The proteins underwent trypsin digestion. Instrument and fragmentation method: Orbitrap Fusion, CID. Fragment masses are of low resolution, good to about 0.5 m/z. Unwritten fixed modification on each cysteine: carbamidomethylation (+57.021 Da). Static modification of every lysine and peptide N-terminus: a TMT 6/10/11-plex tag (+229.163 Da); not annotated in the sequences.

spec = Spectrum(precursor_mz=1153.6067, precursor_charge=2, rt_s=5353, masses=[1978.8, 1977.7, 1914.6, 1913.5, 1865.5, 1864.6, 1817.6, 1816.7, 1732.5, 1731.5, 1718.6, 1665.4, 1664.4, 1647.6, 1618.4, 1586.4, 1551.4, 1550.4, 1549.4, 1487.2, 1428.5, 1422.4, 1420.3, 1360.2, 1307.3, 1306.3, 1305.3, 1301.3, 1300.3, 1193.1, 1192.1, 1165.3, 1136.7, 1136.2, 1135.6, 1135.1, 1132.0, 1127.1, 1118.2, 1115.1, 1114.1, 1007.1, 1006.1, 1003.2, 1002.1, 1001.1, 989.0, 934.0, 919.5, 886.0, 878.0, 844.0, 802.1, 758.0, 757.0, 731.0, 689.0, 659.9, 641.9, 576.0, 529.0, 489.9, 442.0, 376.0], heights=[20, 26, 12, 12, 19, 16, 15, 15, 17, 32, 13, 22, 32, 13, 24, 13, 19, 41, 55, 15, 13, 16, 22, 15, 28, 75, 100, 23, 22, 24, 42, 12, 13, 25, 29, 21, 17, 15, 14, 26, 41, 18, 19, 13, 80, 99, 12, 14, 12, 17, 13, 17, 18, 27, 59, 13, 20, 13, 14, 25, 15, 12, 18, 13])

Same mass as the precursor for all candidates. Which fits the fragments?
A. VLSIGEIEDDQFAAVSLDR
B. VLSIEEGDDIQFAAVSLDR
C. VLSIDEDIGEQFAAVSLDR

Option C. For the b and y ions, the match counts are 14 for A, 14 for B and 23 for C.

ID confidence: 99%
What each peak is: b2+ 442.0; y4+ 489.9; b3+ 529.0; y6+ 659.9; y7+ 731.0; b5+ 757.0; b5+ M+1 758.0; y8+ 878.0; b6+ 886.0; y9-NH3+ or y18++ 989.0; b7+ 1001.1; b7+ M+1 1002.1; y9+ 1006.1; b8+ 1114.1; b8+ M+1 1115.1; y10-NH3+ 1118.2; y10+ 1135.1; y11+ 1192.1; y11+ M+1 1193.1; b10+ 1300.3; y12+ 1305.3; y12+ M+1 1306.3; y13+ 1420.3; b11+ 1428.5; y14+ 1549.4; y14+ M+1 1550.4; y15+ 1664.4; y15+ M+1 1665.4; b15+ 1816.7; b15+ M+1 1817.6; y17+ 1864.6; y17+ M+1 1865.5; y18+ 1977.7; y18+ M+1 1978.8